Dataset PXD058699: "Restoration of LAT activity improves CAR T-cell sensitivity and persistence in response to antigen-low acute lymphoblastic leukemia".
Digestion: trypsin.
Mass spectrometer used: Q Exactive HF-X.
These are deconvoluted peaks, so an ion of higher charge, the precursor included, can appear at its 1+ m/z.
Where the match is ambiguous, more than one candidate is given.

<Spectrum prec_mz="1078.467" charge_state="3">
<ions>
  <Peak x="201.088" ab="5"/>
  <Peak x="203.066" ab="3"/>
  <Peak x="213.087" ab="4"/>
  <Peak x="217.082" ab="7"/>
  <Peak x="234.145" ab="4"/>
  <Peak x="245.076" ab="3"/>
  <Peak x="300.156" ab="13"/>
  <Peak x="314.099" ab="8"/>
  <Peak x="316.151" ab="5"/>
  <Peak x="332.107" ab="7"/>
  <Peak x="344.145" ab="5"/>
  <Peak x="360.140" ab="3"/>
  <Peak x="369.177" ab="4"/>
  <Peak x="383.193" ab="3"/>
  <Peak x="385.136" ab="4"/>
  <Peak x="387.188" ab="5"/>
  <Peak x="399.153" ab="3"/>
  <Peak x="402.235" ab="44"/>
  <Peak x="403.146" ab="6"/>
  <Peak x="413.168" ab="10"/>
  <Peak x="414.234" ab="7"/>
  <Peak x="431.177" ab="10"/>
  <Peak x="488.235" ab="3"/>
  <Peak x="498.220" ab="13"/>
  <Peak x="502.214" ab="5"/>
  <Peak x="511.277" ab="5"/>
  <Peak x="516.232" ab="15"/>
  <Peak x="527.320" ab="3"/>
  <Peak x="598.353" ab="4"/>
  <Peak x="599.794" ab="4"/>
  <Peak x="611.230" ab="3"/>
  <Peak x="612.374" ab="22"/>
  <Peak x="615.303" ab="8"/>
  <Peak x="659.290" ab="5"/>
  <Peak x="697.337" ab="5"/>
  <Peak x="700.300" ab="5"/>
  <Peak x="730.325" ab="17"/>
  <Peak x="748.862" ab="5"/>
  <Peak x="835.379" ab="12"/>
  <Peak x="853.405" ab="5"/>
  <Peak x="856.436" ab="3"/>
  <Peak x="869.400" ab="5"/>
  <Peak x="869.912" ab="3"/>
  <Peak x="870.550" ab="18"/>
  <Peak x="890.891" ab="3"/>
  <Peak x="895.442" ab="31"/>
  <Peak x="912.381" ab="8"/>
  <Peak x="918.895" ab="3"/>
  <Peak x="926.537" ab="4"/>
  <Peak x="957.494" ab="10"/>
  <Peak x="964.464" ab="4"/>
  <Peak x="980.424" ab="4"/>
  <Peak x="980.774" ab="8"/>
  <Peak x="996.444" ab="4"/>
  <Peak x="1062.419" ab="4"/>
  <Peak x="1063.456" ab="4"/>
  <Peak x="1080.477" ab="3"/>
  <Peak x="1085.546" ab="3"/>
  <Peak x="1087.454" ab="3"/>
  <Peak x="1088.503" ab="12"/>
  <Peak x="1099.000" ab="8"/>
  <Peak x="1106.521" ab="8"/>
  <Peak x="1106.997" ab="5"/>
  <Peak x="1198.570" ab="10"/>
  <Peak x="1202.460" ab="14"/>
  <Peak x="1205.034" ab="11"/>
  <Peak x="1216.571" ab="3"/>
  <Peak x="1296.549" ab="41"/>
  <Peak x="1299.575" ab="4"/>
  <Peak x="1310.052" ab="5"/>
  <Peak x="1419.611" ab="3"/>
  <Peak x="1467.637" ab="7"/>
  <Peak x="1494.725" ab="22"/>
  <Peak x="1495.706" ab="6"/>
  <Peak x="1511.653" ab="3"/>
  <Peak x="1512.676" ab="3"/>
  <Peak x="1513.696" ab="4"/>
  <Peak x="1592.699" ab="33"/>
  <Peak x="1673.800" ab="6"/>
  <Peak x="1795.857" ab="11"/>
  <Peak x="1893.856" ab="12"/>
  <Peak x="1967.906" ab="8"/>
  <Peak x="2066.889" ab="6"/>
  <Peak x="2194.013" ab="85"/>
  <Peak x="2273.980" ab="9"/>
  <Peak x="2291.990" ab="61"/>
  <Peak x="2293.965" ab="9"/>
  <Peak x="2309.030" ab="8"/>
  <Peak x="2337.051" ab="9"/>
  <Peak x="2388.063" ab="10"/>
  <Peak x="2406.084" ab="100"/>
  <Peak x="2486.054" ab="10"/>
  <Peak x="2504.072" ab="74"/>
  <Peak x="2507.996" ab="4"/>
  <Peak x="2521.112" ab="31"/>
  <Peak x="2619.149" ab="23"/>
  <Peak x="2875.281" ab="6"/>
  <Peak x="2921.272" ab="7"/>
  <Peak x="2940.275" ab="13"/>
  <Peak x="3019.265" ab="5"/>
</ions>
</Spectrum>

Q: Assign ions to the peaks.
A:
* 511.28 = y4
* 697.34 = y6
* 895.44 = y8
* 1296.55 = y11
* 1592.70 = y14
* 890.89 = y16++
* 1893.86 = y17
* 2291.99 = y21
* 2504.07 = y23
* 1310.05 = y24++
* 1467.64 = y27++
* 300.16 = b3
* 387.19 = b4
* 516.23 = b5
* 615.30 = b6
* 730.33 = b7
* 964.46 = y9-H3PO4
* 1198.57 = y11-H3PO4
* 599.79 = y11-H3PO4++
* 1494.73 = y14-H3PO4
* 1795.86 = y17-H3PO4
* 1967.91 = y19-H3PO4
* 2194.01 = y21-H3PO4
* 2273.98 = y21-H2O
* 2309.03 = y22-H3PO4
* 2406.08 = y23-H3PO4
* 2486.05 = y23-H2O
* 2521.11 = y24-H3PO4
* 369.18 = b4-H2O
* 498.22 = b5-H2O
* 488.24 = a5
* 201.09 = int(EA)
* 203.07 = int(DS)
* 213.09 = int(DP)
* 217.08 = int(SE)
* 314.10 = int(DSE-H2O)
* 316.15 = int(LDS)
* 332.11 = int(DSE)
* 344.15 = int(EVD)
* 399.15 = int(DPEG)
* 431.18 = int(DSEV)
* 611.23 = int(PDPEGD)

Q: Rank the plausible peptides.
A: ALDSEVDPDPEGDLGMPAQPHS(ph)PTGEAQHR (very strong)

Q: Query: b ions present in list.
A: b3, b4, b5, b6 and b7.